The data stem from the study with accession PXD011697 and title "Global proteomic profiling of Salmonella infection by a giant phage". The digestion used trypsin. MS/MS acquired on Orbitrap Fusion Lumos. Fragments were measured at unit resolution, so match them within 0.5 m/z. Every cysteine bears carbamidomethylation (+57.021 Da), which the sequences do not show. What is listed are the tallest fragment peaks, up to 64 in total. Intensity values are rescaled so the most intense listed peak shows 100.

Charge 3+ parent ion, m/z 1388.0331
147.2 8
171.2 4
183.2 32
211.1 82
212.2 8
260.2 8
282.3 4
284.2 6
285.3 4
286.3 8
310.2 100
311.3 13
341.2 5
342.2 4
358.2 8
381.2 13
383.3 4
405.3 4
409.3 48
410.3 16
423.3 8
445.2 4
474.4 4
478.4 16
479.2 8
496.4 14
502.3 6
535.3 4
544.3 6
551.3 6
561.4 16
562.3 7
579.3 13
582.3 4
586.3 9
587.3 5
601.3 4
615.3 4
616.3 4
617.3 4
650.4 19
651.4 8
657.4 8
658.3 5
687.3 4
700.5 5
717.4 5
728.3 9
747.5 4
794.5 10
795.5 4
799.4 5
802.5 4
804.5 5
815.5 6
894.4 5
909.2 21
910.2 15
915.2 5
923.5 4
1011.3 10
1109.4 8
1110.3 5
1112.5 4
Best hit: (+26)-LAVVSTANQDSPLM(ox)GEAISGASGFPILGLDVWEHAYYLK
P(correct): 40%
Competing matches: none of these (60%)
Annotated peaks:
147.2 8 y1+
171.2 4 none
183.2 32 a2+
211.1 82 b2+
212.2 8 none
260.2 8 y2+
282.3 4 a3+
284.2 6 none
285.3 4 none
286.3 8 none
310.2 100 b3+
311.3 13 none
341.2 5 none
342.2 4 none
358.2 8 none
381.2 13 a4+
383.3 4 none
405.3 4 y3-H2O+
409.3 48 b4+
410.3 16 b4+ iso1
423.3 8 y3+
445.2 4 none
474.4 4 none
478.4 16 none
479.2 8 none
496.4 14 b5+
502.3 6 none
535.3 4 none
544.3 6 none
551.3 6 none
561.4 16 none
562.3 7 none
579.3 13 b6-H2O+
582.3 4 none
586.3 9 y4+
587.3 5 none
601.3 4 none
615.3 4 none
616.3 4 none
617.3 4 none
650.4 19 b7-H2O+
651.4 8 b7-H2O+ iso1
657.4 8 y5+
658.3 5 none
687.3 4 none
700.5 5 none
717.4 5 none
728.3 9 none
747.5 4 y12++
794.5 10 y6+
795.5 4 y6+ iso1
799.4 5 none
802.5 4 none
804.5 5 none
815.5 6 none
894.4 5 none
909.2 21 y15++
910.2 15 none
915.2 5 none
923.5 4 y7+
1011.3 10 y17++
1109.4 8 y8+
1110.3 5 y8+ iso1
1112.5 4 b11+